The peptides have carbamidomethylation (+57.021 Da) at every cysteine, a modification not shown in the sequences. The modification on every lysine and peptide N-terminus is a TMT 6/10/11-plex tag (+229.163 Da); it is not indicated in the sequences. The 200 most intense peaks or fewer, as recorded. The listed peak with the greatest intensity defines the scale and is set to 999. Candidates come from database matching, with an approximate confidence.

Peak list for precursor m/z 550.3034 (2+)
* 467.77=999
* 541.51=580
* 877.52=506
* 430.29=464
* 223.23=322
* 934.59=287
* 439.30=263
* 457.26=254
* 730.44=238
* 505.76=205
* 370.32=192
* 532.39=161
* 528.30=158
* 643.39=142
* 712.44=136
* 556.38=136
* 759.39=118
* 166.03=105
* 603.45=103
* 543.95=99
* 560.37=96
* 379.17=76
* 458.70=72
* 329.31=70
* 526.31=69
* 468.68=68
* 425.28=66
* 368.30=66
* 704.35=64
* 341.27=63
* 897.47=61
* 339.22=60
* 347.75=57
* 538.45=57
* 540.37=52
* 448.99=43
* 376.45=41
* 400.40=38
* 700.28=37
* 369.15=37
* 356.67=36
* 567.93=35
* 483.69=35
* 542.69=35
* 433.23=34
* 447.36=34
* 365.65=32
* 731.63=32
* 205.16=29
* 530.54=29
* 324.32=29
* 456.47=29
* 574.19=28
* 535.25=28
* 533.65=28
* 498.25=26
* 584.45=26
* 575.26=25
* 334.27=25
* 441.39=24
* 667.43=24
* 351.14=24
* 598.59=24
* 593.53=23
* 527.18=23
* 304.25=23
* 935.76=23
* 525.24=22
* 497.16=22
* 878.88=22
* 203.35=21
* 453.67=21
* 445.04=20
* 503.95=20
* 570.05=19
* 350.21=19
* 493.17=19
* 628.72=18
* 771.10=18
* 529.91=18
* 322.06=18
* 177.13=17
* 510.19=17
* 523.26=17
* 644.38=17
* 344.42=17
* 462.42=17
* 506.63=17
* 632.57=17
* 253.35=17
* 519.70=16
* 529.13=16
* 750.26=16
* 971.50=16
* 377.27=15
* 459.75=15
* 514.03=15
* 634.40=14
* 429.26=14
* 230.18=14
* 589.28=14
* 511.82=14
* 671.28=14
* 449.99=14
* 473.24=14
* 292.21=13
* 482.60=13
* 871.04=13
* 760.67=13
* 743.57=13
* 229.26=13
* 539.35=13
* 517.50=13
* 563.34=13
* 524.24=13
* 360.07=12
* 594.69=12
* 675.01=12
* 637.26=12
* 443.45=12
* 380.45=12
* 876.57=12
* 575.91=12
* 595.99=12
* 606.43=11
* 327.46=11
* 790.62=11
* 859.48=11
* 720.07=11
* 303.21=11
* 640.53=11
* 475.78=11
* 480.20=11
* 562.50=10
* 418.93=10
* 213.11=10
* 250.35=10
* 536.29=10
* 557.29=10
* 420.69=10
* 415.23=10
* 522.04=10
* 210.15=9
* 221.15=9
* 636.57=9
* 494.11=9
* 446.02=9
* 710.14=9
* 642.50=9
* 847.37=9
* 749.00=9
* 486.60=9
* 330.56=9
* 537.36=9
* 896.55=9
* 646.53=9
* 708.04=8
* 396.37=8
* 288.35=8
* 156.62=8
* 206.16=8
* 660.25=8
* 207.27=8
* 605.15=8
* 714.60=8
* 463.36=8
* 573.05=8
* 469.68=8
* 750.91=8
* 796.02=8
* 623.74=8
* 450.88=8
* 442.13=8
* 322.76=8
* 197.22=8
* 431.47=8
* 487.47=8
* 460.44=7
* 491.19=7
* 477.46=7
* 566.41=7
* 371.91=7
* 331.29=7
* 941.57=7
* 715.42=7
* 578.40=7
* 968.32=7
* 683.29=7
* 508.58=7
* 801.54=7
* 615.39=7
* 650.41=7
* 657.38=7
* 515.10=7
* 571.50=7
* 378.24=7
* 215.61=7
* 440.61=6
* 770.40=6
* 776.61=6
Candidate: IGGVSSFGF
Assignment confidence: near certain
Close rivals: none close
Formula: C49[13C]4H79N10[15N]O14; Theoretical neutral mass: 1098.5913 Da; Cleavages seen: 5 of 8; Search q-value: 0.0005; Protein match: 6-deoxyerythronolide-B synthase EryA1 (PAPYR_2110, A0ABQ8UUU9); Location: 1240-1248; Species: Paratrimastix pyriformis; Measured neutral mass: 1098.592 Da; Termini: one end was not made by the enzyme
Identified fragments: y(1) at 166.03; y(2)-H2O at 205.16; y(2) at 223.23; y(3) at 370.32; b(2) at 400.40; b(3)-H2O at 439.30; y(4) or b(3) at 457.26; y(5)-H2O at 526.31; y(5)-H2O isotope at 527.18; a(4) at 528.30; b(4)-H2O at 538.45; b(4)-H2O isotope at 539.35; parent-H2O^2+ at 541.51; b(4) at 556.38; b(4) isotope at 557.29; y(6) or b(5) at 643.39; y(7) at 700.28; b(6)-H2O at 712.44; b(6) at 730.44; b(6) isotope at 731.63; b(7) at 877.52; b(8) at 934.59; b(8) isotope at 935.76

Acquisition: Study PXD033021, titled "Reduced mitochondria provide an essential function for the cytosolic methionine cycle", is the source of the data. This one is from Paratrimastix pyriformis. Sample conditions: material: cells; tmt channels: differential centrifugation subcellular fractions (LOPIT). The protease here was trypsin. Measured on Orbitrap Fusion (CID). Fragment tolerance: 0.5 m/z.